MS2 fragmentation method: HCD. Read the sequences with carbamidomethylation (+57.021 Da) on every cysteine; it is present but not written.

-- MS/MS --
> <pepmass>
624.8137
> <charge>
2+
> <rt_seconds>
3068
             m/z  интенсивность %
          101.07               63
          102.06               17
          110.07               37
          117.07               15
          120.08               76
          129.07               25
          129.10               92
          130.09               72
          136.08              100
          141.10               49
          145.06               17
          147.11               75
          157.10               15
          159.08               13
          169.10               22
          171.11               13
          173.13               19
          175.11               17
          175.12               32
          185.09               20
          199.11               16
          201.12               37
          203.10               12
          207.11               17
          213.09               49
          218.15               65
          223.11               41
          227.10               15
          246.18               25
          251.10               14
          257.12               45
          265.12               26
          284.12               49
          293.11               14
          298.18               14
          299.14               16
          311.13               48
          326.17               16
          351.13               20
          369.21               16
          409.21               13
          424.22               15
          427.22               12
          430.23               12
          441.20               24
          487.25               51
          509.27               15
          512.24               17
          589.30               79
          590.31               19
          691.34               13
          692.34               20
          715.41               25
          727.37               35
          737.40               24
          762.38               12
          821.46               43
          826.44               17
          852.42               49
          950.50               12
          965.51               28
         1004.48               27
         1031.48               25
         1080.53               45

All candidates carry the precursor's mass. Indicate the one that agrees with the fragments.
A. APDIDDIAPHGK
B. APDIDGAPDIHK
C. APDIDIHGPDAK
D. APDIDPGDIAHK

C, that is, APDIDIHGPDAK.

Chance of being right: 0.99
Explained peaks:
110.07  immonium H
129.10  y1-H2O
130.09  y1-NH3
141.10  a2
147.11  y1
169.10  b2
201.12  y2-NH3
218.15  y2
284.12  b3
326.17  internal-PDI
430.23  y4
441.20  internal-PDID
487.25  y5
512.24  b5
589.30  y11++
691.34  internal-PDIDIH
737.40  y7
762.38  b7
852.42  y8
965.51  y9
1031.48  b10
1080.53  y10